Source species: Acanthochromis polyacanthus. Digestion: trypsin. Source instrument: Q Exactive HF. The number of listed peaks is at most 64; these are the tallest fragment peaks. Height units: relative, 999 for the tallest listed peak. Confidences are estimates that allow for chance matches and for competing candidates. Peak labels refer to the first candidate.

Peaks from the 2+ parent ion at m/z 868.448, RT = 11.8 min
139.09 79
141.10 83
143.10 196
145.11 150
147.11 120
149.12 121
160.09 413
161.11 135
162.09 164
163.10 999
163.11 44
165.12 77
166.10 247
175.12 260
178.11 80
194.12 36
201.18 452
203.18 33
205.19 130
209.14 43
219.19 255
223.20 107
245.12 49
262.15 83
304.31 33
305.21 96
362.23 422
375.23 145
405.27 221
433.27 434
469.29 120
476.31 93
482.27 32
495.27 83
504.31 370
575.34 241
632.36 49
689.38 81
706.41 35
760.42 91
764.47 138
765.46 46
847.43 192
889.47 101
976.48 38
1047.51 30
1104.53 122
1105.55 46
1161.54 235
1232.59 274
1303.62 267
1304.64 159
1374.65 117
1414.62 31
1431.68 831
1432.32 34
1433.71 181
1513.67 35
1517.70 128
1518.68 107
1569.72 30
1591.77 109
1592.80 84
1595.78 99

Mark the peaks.
175.12 y1, 262.15 y2, 375.23 y3, 847.43 y7, 976.48 y8, 1047.51 y9, 1104.53 y10, 1161.54 y11, 1232.59 y12, 1303.62 y13, 1374.65 y14, 362.23 b1, 433.27 b2, 504.31 b3, 575.34 b4, 632.36 b5, 689.38 b6, 760.42 b7, 889.47 b8, 245.12 y2-NH3, 405.27 a2, 476.31 a3, 305.21 cleaved tag

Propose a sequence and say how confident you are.
(+304.21)-GAAAGGAESQQELSR
Estimated confidence: 99%

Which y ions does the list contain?
y1, y2, y3, y7, y8, y9, y10, y11, y12, y13 and y14.